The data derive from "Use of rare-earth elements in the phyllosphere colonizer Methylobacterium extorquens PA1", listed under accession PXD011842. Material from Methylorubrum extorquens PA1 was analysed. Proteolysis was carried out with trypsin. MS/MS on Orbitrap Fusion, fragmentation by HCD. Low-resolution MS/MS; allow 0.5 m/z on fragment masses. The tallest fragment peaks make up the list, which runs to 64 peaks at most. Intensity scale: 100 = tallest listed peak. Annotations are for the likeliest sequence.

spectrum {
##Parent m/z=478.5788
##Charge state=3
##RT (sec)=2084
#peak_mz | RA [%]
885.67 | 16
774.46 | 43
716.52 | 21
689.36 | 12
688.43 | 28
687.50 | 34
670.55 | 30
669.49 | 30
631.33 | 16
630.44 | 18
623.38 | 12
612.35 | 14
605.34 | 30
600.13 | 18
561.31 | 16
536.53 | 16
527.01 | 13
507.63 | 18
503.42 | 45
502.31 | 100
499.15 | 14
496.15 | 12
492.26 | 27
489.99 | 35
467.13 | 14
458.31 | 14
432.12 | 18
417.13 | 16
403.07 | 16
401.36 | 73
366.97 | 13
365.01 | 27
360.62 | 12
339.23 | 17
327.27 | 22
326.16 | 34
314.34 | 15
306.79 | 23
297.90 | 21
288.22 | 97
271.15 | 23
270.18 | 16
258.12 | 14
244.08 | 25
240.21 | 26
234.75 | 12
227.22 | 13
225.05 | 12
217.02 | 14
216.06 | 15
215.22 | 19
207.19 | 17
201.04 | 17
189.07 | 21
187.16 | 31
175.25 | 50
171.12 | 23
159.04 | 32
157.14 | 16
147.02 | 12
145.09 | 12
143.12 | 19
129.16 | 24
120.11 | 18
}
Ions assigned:
y1 +R	175.25
y3 +IL	401.36
y4 +T	502.31
y5 +Q	630.44
y6 +G	687.50
y7 +S	774.46
b2 +VS	187.16
y1-18	157.14
a2	159.04
b3-18 or y2-18	270.18
y2 or b3	288.22
y4 isotope	503.42
Possible sequences:
- VSTDQESGQTILR [0.99]
Modified residues: none
Calculated monoisotopic mass: 1432.7158 Da
Precursor error: -0.8 ppm